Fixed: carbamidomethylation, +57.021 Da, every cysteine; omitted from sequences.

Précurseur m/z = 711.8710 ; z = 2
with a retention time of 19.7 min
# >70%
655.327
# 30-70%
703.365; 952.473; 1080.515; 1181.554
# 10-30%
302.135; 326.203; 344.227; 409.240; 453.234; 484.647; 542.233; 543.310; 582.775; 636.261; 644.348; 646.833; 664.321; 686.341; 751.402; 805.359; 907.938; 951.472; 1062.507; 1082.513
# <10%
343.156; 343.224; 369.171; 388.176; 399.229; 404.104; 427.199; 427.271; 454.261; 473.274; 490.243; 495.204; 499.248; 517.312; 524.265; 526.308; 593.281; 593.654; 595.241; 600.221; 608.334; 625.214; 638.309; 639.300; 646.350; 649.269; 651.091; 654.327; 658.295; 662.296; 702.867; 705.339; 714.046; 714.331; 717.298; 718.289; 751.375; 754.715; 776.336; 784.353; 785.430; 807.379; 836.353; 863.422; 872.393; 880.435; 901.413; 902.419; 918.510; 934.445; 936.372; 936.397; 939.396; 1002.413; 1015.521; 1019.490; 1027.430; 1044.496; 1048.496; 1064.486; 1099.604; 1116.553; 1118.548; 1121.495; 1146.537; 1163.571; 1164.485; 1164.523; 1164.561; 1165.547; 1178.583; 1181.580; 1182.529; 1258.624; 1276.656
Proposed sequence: LKTEAELNDYVK, very high
Calculated monoisotopic mass: 1421.7402 Da
Precursor error: -9.0 ppm
Bond coverage: 10 of 11
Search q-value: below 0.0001
Peak assignments: internal TEA 302.135, b(3)-17 326.203, internal LND 343.156, y(3) 409.240, b(4)-18 454.261, b(9)-17^2 499.248, y(4) 524.265, b(5) 543.310, y(10)-17^2 582.775, y(5) 638.309, y(11)-17^2 646.833, y(11)^2 655.327, prec-18^2 702.867, prec-17^2 703.365, y(6) 751.402, b(7) 785.430, y(7)-17 863.422, y(7) 880.435, y(8)-17 934.445, y(8) 951.472, y(9)-18 1062.507, y(9) 1080.515, y(10)-18 1163.571, y(10)-17 1164.523, y(10) 1181.580, b(11)-18 1258.624, b(11) 1276.656

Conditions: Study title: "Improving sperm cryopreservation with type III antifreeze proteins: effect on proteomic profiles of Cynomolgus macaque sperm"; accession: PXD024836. The sample: organism: Macaca fascicularis; material: sperm. Proteolysis was carried out with trypsin. Acquisition instrument: timsTOF Pro.